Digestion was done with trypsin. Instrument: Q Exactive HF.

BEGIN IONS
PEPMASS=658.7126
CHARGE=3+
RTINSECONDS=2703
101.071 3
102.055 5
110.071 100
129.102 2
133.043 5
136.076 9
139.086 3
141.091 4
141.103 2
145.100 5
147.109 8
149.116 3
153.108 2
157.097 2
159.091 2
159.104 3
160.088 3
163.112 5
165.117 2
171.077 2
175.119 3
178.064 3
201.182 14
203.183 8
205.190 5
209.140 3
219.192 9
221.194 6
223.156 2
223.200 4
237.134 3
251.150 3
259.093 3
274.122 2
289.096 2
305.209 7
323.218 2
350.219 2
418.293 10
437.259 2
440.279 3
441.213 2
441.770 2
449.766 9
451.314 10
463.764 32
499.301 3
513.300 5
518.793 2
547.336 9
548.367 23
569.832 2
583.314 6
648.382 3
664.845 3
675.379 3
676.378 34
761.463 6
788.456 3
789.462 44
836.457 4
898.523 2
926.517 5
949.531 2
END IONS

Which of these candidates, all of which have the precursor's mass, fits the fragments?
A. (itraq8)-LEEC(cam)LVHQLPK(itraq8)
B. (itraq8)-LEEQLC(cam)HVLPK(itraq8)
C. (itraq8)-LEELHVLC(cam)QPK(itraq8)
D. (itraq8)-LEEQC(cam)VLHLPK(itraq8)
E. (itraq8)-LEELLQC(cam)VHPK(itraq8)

(itraq8)-LEELHVLC(cam)QPK(itraq8), labeled C.

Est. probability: 0.99
Fragment annotation: 101.07: immonium Q, 102.06: immonium E, 110.07: immonium H, 133.04: immonium C(cam), 209.14: int. HV-CO, 223.16: int. LH-CO, 237.13: int. HV, 251.15: int. LH, 259.09: int. EE, 274.12: int. LC(cam), 289.10: int. C(cam)Q, 305.21: whole tag, 350.22: int. LHV, 418.29: b1, 451.31: y1, 463.76: b5++, 513.30: b6++, 547.34: b2, 548.37: y2, 569.83: b7++, 648.38: a3, 676.38: b3, 761.46: a4, 789.46: b4, 836.46: y4, 898.52: a5, 926.52: b5, 949.53: y5